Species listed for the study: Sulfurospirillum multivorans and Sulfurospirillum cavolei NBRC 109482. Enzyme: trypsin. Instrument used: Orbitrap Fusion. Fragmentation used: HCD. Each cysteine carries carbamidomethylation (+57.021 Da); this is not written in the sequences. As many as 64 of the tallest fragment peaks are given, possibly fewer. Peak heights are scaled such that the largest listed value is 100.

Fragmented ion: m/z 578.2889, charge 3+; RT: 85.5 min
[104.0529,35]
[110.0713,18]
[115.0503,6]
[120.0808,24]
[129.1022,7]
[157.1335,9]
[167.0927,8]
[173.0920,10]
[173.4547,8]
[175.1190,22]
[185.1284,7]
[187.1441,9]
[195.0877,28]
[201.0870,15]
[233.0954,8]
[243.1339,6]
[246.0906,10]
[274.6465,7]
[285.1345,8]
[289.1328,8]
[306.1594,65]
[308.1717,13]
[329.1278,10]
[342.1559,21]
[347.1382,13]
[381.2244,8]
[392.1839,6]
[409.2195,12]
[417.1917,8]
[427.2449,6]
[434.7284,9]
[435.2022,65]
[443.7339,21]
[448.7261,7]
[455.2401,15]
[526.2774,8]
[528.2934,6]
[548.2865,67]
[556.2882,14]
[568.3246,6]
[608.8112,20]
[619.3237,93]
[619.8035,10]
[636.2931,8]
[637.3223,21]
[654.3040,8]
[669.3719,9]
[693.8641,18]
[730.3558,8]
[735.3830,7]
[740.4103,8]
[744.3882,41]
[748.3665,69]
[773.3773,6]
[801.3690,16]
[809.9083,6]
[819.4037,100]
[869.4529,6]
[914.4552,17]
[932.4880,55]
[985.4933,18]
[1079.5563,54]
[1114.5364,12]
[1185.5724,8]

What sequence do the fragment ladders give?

For precursor m/z 578.2889 and charge 3+: neutral mass 1731.845 Da.

y series, C-terminal residue first, counted from water plus a proton (19.018):
y1 175.1190: +156.1012 = R
y2 306.1594: +131.0404 = M
y3 435.2022: +129.0428 = E
y4 548.2865: +113.0843 = L/I
y5 619.3237: +71.0372 = A
y6 748.3665: +129.0428 = E
y7 819.4037: +71.0372 = A
y8 932.4880: +113.0843 = L/I
y9 1079.5563: +147.0683 = F
Interval from the last y ion to the full peptide (MH+): 653.30 = residues left unassigned

The b series goes from the N-terminus, and its starting value is a proton (1.007):
b(n) 115.0503: +114.0430 = possibly N, or G + G
b(n) 246.0906: +131.0403 = M
b(n) 347.1382: +101.0476 = T
b(n) 654.3040: +307.1658 = residues left unassigned
b(n) 801.3690: +147.0650 = F
b(n) 914.4552: +113.0862 = L/I
b(n) 985.4933: +71.0381 = A
b(n) 1114.5364: +129.0431 = E
b(n) 1185.5724: +71.0360 = A

Reading, N- to C-terminus: <gap 114.0430>MT<gap 307.1658>FLAEALEMR (unresolved stretches are given as masses). L = Leu or Ile.

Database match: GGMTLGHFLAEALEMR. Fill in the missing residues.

114.0430: GG, 114.043 by calculation
307.1658: LGH, 307.164 by calculation
Calculated mass 1731.844 Da; observed 1731.845 Da.

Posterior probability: 99%
Peak annotations:
* 175.1190 = y1
* 306.1594 = y2
* 435.2022 = y3
* 548.2865 = y4
* 274.6465 = y4++
* 619.3237 = y5
* 748.3665 = y6
* 819.4037 = y7
* 932.4880 = y8
* 1079.5563 = y9
* 608.8112 = y10++
* 637.3223 = y11++
* 693.8641 = y12++
* 744.3882 = y13++
* 809.9083 = y14++
* 115.0503 = b2
* 246.0906 = b3
* 347.1382 = b4
* 654.3040 = b7
* 801.3690 = b8
* 914.4552 = b9
* 985.4933 = b10
* 1114.5364 = b11
* 1185.5724 = b12
* 289.1328 = y2-NH3
* 417.1917 = y3-H2O
* 730.3558 = y6-H2O
* 735.3830 = y13-H2O++
* 329.1278 = b4-H2O
* 636.2931 = b7-H2O
* 392.1839 = b8-H2O++
* 448.7261 = b9-H2O++
* 773.3773 = a8
* 157.1335 = internal LA-CO
* 167.0927 = internal GH-CO
* 173.0920 = internal AE-CO
* 185.1284 = internal LA
* 195.0877 = internal GH
* 201.0870 = internal AE
* 233.0954 = internal MT
* 243.1339 = internal LE
* 285.1345 = internal HF
* 308.1717 = internal LGH
* 342.1559 = internal GHF
* 409.2195 = internal TLGH
* 455.2401 = internal LGHF
* 104.0529 = immonium M
* 110.0713 = immonium H
* 120.0808 = immonium F